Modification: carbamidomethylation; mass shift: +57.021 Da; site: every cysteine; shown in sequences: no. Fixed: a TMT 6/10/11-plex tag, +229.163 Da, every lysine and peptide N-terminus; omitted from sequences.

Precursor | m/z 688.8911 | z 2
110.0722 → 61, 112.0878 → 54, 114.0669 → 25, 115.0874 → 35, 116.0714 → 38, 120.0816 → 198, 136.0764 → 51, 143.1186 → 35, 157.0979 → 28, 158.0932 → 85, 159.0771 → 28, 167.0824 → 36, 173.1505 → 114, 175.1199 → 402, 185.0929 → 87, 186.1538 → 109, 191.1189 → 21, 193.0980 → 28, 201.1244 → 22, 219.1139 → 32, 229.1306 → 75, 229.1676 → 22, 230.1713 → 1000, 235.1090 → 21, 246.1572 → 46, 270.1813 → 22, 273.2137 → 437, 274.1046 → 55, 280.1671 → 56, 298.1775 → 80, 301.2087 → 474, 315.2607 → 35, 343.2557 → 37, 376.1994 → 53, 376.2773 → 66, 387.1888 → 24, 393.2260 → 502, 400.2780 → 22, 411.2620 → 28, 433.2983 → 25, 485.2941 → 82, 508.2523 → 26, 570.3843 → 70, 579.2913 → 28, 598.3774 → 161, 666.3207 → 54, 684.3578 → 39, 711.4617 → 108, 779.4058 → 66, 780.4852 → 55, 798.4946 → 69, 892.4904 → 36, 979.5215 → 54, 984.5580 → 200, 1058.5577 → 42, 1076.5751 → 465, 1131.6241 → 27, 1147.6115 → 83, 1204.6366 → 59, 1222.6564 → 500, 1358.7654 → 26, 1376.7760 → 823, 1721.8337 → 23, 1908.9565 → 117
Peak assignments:
| m/z | ion |
|---|---|
| 175.1199 | y1 +R |
| 246.1572 | y2 +A |
| 393.2260 | y3 +F |
| 508.2523 | y4 +D |
| 579.2913 | y5 +A |
| 666.3207 | y6 +S |
| 779.4058 | y7 +L |
| 892.4904 | y8 +I |
| 979.5215 | y9 +S |
| 1076.5751 | y10 +P |
| 301.2087 | b1 +A |
| 485.2941 | b3 +PS |
| 598.3774 | b4 +I |
| 711.4617 | b5 +L |
| 798.4946 | b6 +S |
| 984.5580 | b8 +AD |
| 1131.6241 | b9 +F |
| 158.0932 | y1-17 |
| 229.1306 | y2-17 |
| 376.1994 | y3-17 |
| 1058.5577 | y10-18 |
| 780.4852 | b6-18 |
| 273.2137 | a1 |
| 570.3843 | a4 |
| 1376.7760 | parent |
| 157.0979 | int(PS-28) |
| 159.0771 | int(SA) |
| 167.0824 | int(PS-18) |
| 185.0929 | int(PS) |
| 191.1189 | int(FA-28) |
| 201.1244 | int(SI) |
| 219.1139 | int(FA) |
| 274.1046 | int(SAD) |
| 280.1671 | int(PSI-18) |
| 298.1775 | int(PSI) |
| 387.1888 | int(LSAD) |
| 411.2620 | int(PSIL) |
| 112.0878 | imm. R-17 |
| 120.0816 | imm. F |
| 230.1713 | whole tag |
Peptide call: APSILSADFAR
ID confidence: firm, 99%
Modified residues: only the fixed ones | Precursor mass error: +1.0 ppm | Matched intensity: 80% | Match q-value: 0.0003 | Peptide ends: one end was not made by the enzyme

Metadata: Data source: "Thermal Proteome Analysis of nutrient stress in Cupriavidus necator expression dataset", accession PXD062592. The sample under study is from Cupriavidus necator H16. Cells lysed in urea or heated over a 30–100 °C gradient then lysed; tryptic digestion, TMT-10plex labelling for thermal profiling; nano-LC C18, 300 min gradient; Q Exactive positive mode, top-12 DDA HCD; MaxQuant search. Cleavage enzyme: trypsin. Tandem mass spectra were obtained on Q Exactive. These are deconvoluted peaks, so an ion of higher charge, the precursor included, can appear at its 1+ m/z.